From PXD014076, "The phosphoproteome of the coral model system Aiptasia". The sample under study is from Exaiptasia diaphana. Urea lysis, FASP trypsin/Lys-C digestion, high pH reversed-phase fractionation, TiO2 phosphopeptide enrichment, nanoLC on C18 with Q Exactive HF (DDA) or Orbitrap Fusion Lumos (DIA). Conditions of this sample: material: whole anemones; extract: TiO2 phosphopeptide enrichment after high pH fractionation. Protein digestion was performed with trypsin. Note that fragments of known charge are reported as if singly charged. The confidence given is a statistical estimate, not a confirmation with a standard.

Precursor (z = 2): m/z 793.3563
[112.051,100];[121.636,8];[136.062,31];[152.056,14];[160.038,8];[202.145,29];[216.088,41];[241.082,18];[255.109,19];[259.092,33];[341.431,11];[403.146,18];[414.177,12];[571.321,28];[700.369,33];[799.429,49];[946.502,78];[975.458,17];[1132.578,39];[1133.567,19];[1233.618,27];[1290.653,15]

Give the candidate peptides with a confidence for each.
- S[Phospho]QGTWFVEGPLER (99%)

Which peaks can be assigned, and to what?
255.109	b3-H3PO4
571.321	y5
700.369	y6
799.429	y7
946.502	y8
1132.578	y9
1133.567	y9 M+1
1233.618	y10
1290.653	y11

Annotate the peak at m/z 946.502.
m/z: 946.502 | Ion: y8 | Description: the last 8 residues (FVEGPLER), charge 1+

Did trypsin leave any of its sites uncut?
None.

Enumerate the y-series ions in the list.
y5, y6, y7, y8, y9, y10 and y11.

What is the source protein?
Cationic amino acid transporter C-terminal domain-containing protein (A0A913Y7P1), residues 13 to 25.